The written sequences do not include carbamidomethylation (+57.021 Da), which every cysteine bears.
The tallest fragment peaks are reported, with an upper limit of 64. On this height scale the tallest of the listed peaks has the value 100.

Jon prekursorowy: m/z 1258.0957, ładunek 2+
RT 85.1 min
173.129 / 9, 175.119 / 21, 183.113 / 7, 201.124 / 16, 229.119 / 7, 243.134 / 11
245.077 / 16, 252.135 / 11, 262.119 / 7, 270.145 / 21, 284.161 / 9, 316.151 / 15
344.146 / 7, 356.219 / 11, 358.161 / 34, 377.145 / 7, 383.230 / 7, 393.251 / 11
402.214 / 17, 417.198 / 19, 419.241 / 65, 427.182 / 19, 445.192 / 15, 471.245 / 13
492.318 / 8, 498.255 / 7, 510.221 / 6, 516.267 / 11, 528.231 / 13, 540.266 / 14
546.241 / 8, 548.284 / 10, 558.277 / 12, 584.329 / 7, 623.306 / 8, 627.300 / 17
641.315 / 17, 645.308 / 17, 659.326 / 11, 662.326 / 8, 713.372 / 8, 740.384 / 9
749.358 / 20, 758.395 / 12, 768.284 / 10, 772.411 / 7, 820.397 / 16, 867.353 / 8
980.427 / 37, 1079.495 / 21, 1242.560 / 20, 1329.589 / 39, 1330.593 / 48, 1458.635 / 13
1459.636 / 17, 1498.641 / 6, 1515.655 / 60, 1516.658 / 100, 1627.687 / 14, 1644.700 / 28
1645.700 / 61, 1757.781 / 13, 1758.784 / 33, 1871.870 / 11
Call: VTSLDELLEGESYVCASNEPFR (prob. 99%)
Mods: only the fixed ones
Calculated monoisotopic mass: 2514.1584 Da
Error: +7.3 ppm
Intensity explained: 72%
Backbone bonds with an ion: 17 of 21
Taxon: Homo sapiens
Measured neutral mass: 2514.177 Da
Stretches of unproven order: V1-T2, S3-D5, P20-F21
Annotated peaks:
173.129,a2
175.119,y1
183.113,b2-H2O
201.124,b2
229.119,internal LD
243.134,internal EL
245.077,internal DE
270.145,b3-H2O
316.151,internal SLD
356.219,internal ELL
358.161,internal LDE
383.230,b4-H2O
402.214,y3-NH3
417.198,internal TSLD
419.241,y3
445.192,internal SLDE
471.245,internal LDEL
498.255,b5-H2O
516.267,b5
548.284,y4
627.300,b6-H2O
645.308,b6
662.326,y5
740.384,b7-H2O
749.358,y6
758.395,b7
820.397,y7
980.427,y8
1079.495,y9
1242.560,y10
1329.589,y11
1330.593,y11 13C
1458.635,y12
1459.636,y12 13C
1498.641,y13-NH3
1515.655,y13
1516.658,y13 13C
1644.700,y14
1757.781,y15

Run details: This one is from Homo sapiens. Conditions of this sample: clinical group: histologically normal; time: fetal; material: brain; extract: basic reversed-phase peptide fractionation; method: basic reversed-phase fractionation, LTQ Orbitrap Elite; fraction: 10. The sample was digested using trypsin. Fragmentation type: HCD.